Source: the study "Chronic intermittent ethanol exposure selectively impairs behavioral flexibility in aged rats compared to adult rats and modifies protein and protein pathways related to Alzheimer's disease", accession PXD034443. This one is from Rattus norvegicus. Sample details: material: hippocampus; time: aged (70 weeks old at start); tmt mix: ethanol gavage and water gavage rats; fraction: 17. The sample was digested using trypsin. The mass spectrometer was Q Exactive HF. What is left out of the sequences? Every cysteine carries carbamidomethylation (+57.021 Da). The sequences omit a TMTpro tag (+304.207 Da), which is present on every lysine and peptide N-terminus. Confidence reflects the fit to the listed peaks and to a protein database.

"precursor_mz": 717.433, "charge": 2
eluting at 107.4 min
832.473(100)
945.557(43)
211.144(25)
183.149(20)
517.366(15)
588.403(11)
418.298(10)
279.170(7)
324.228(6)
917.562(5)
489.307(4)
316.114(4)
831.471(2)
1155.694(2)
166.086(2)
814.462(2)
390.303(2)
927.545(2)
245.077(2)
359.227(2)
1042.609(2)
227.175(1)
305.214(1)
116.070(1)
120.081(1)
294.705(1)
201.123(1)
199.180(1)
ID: LVAEDIPLLF
ID confidence: confident
Other contenders: none found
Modifications: only the fixed ones; Elemental formula: C63[13C]7H113N11[15N]2O18; Backbone bonds with an ion: 8 of 9; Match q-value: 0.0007; Observed mass: 1432.851 Da; Residues the ladder does not order: E4-D5
Annotation: b5 = 832.47 | b6 = 945.56 | internal-IP = 211.14 | internal-IP-CO = 183.15 | b2 = 517.37 | b3 = 588.40 | b1 = 418.30 | y2 = 279.17 | internal-IPL = 324.23 | a6 = 917.56 | y4 = 489.31 | internal-AED = 316.11 | b8 = 1155.69 | y1 = 166.09 | b5-H2O = 814.46 | a1 = 390.30 | b6-H2O = 927.55 | internal-ED = 245.08 | b7 = 1042.61 | internal-LL = 227.18 | tag ion = 305.21 | Imm-F = 120.08 | internal-LL-CO = 199.18